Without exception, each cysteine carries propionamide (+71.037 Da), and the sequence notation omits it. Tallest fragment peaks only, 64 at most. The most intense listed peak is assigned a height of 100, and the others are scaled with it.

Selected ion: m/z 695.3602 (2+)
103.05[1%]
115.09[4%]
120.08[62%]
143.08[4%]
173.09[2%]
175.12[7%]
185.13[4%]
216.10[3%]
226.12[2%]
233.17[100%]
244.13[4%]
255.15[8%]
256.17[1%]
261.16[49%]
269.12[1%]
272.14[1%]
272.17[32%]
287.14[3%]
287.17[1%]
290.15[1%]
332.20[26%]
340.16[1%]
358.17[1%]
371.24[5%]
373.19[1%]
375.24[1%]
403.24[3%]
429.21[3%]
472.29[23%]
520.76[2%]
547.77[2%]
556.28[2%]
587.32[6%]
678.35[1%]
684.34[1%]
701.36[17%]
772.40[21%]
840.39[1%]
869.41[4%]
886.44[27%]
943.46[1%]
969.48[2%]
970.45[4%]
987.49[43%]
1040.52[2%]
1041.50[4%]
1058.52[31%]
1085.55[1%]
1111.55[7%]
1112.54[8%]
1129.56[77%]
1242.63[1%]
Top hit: FIAATNANDTVPR, secure
Elemental formula: C60H96N18O20
Calculated mass: 1388.7048 Da
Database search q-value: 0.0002
Order not fixed by the main ion series: F1-I2
Fragment annotation:
103.05[1%] none
115.09[4%] int AA-CO
120.08[62%] immonium F
143.08[4%] int AA
173.09[2%] int AT
175.12[7%] y(1)
185.13[4%] int IA
216.10[3%] int TN
226.12[2%] int AAT-H2O
233.17[100%] a(2)
244.13[4%] int AAT
255.15[8%] y(2)-NH3
256.17[1%] int IAA
261.16[49%] b(2)
269.12[1%] int ATN-H2O
272.14[1%] none
272.17[32%] y(2)
287.14[3%] int ATN
287.17[1%] none
290.15[1%] none
332.20[26%] b(3)
340.16[1%] none
358.17[1%] int AATN
371.24[5%] y(3)
373.19[1%] none
375.24[1%] a(4)
403.24[3%] b(4)
429.21[3%] none
472.29[23%] y(4)
520.76[2%] y(10)-H2O++
547.77[2%] none
556.28[2%] y(11)-H2O++
587.32[6%] y(5)
678.35[1%] none
684.34[1%] y(6)-NH3
701.36[17%] y(6)
772.40[21%] y(7)
840.39[1%] none
869.41[4%] y(8)-NH3
886.44[27%] y(8)
943.46[1%] none
969.48[2%] y(9)-H2O
970.45[4%] y(9)-NH3
987.49[43%] y(9)
1040.52[2%] none
1041.50[4%] y(10)-NH3
1058.52[31%] y(10)
1085.55[1%] none
1111.55[7%] y(11)-H2O
1112.54[8%] y(11)-NH3
1129.56[77%] y(11)
1242.63[1%] none

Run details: Peptides were generated by digestion with trypsin. Run on Q Exactive.